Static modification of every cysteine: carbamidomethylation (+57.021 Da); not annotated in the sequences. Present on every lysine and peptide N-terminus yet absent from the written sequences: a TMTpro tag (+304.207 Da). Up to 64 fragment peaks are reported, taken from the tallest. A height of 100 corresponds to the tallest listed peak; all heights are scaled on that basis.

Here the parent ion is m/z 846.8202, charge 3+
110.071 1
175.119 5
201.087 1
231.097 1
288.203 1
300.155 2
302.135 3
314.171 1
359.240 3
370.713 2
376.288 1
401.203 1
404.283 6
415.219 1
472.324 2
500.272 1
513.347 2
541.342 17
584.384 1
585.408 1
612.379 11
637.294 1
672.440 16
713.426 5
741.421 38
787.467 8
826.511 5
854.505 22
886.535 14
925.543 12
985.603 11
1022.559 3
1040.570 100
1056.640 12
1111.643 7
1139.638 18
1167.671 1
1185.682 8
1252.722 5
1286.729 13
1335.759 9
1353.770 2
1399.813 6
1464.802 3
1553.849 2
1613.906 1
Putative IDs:
#1 VHAELADVLTEAVVDSILAIR 99%
Elemental formula: C107[13C]7H193N27[15N]2O35; Theoretical neutral mass: 2537.4389 Da; Bonds covered: 20 of 20; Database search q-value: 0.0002; Species: Mus musculus; Order taken from the database: none
Assignments:
175.119	y1
288.203	y2
359.240	y3
472.324	y4
585.408	y5
672.440	y6
787.467	y7
886.535	y8
985.603	y9
1056.640	y10
1185.682	y11
1286.729	y12
1399.813	y13
1613.906	y15
404.283	b1
541.342	b2
612.379	b3
741.421	b4
854.505	b5
925.543	b6
1040.570	b7
1139.638	b8
1252.722	b9
1353.770	b10
1553.849	b12
1167.671	y11-H2O
1022.559	b7-H2O
1335.759	b10-H2O
1464.802	b11-H2O
376.288	a1
513.347	a2
584.384	a3
713.426	a4
826.511	a5
1111.643	a8
201.087	int AE
231.097	int TE
300.155	int LAD
302.135	int TEA
314.171	int AEL
401.203	int TEAV
415.219	int LTEA
110.071	H immonium

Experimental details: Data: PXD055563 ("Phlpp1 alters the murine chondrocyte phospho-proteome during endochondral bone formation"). Sample from Mus musculus. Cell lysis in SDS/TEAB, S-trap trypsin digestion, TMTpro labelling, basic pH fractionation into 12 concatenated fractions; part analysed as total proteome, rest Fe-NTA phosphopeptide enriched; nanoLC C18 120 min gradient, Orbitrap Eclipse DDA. Sample conditions: material: chondrocytes; extract: total protein (unenriched); fraction: 01. The enzyme used for digestion was trypsin.